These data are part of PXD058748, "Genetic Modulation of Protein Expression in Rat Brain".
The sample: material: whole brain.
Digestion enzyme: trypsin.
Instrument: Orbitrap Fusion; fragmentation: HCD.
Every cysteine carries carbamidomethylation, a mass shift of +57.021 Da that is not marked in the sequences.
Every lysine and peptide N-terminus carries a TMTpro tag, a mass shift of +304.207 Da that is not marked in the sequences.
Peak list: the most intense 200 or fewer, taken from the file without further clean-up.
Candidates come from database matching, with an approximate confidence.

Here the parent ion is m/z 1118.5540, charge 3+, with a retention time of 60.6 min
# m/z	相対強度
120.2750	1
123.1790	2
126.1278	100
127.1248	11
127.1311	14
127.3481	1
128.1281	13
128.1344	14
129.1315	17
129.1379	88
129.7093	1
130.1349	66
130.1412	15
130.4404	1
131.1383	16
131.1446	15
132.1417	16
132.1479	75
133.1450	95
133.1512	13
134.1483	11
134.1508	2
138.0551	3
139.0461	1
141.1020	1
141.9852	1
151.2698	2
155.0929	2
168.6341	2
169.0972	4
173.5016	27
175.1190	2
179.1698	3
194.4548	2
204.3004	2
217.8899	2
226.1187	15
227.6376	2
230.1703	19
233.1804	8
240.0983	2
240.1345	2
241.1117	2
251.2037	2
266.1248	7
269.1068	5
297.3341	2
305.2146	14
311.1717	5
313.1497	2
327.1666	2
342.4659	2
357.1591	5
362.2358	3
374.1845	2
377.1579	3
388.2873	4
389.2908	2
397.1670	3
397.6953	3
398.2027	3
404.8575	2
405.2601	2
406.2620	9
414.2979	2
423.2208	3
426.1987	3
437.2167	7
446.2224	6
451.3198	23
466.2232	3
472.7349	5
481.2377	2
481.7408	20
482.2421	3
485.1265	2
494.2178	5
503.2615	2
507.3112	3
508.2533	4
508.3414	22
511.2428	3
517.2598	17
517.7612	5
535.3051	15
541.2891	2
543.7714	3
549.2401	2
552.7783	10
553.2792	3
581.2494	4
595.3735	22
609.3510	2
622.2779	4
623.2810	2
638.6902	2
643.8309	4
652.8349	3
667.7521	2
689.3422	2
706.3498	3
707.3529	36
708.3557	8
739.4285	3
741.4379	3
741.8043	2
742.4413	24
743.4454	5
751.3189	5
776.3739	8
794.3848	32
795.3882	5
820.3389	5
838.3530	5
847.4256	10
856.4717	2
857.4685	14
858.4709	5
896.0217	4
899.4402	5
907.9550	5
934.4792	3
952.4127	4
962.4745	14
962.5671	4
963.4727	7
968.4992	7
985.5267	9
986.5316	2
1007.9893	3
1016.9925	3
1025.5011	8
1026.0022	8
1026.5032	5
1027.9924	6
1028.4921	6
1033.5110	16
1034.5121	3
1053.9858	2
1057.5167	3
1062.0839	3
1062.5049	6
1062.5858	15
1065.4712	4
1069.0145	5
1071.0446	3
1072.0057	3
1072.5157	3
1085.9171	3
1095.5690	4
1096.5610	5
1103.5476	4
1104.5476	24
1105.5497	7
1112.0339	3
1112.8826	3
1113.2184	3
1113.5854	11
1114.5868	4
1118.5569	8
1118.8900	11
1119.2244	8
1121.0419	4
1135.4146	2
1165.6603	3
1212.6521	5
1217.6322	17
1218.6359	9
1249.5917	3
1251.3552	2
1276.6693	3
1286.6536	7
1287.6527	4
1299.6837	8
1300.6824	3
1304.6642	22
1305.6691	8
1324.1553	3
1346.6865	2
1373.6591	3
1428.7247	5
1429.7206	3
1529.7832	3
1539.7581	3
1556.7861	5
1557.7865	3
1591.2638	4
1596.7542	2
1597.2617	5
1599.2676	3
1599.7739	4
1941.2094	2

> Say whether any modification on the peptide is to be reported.
No, there is none to report.

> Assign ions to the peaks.
y1 = 451.3198, y2 = 508.3414, y3 = 595.3735, y4 = 742.4413, y5 = 857.4685, y6 = 985.5267, y7 = 1113.5854, y8 = 1212.6521, y9 = 1299.6837, y10 = 1428.7247, y11 = 1556.7861, y12^2+ = 847.4256, y15^2+ = 1025.5011, y16^2+ = 1069.0145, y22^2+ = 1324.1553, b1 = 406.2620, b2 = 535.3051, b4 = 707.3529, b5 = 794.3848, b7 = 962.4745, b8 = 1033.5110, b9 = 1104.5476, b10 = 1217.6322, b11 = 1304.6642, b13 = 1529.7832, b15^2+ = 899.4402, b17^2+ = 1027.9924, b19^2+ = 1121.0419, y6-NH3 = 968.4992, y7-H2O = 1095.5690, y7-NH3 = 1096.5610, y10-NH3^2+ = 706.3498, y11-NH3 = 1539.7581, y15-NH3^2+ = 1016.9925, b4-H2O = 689.3422, b5-H2O = 776.3739, b11-H2O = 1286.6536, b18-H2O^2+ = 1062.5049, b19-H2O^2+ = 1112.0339, a2 = 507.3112, a7 = 934.4792, a11 = 1276.6693, parent-NH3^3+ = 1112.8826, parent^3+ = 1118.5569, int. PA-CO = 141.1020, int. PA = 169.0972, int. PQ = 226.1187, int. PAA = 240.1345, int. MH-CO = 241.1117, int. HQ = 266.1248, int. MH = 269.1068, int. PAAA = 311.1717, int. SPQ = 313.1497, int. SPAA = 327.1666, int. PQM = 357.1591, int. QMH = 397.1670, int. PQMH = 494.2178, int. PQMHQ = 622.2779, int. PQMHQE = 751.3189, cleaved tag = 305.2146, reporter = 126.1278, reporter = 127.1248, reporter = 127.1311, reporter = 128.1281, reporter = 128.1344, reporter = 129.1315, reporter = 129.1379, reporter = 130.1349, reporter = 130.1412, reporter = 131.1383, reporter = 131.1446, reporter = 132.1417, reporter = 132.1479, reporter = 133.1450, reporter = 133.1512, reporter = 134.1483, reporter = 134.1508, int. PQMHQ isotope = 623.2810, b4 isotope = 708.3557, y4 isotope = 743.4454, b5 isotope = 795.3882, y5 isotope = 858.4709, b7 isotope = 963.4727, y6 isotope = 986.5316, y15^2+ isotope = 1026.0022, y15^2+ 2nd isotope = 1026.5032, b17^2+ isotope = 1028.4921, b8 isotope = 1034.5121, b9 isotope = 1105.5497, parent-NH3^3+ isotope = 1113.2184, y7 isotope = 1114.5868, parent^3+ isotope = 1118.8900, parent^3+ 2nd isotope = 1119.2244, b10 isotope = 1218.6359, b11-H2O isotope = 1287.6527, y9 isotope = 1300.6824, b11 isotope = 1305.6691, y10 isotope = 1429.7206, y11 isotope = 1557.7865

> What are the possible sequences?
TEGDSPAAALSPQMHQESVQQDFSGK
Certainty: 0.99

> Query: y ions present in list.
y1, y2, y3, y4, y5, y6, y7, y8, y9, y10, y11, y12, y15, y16 and y22.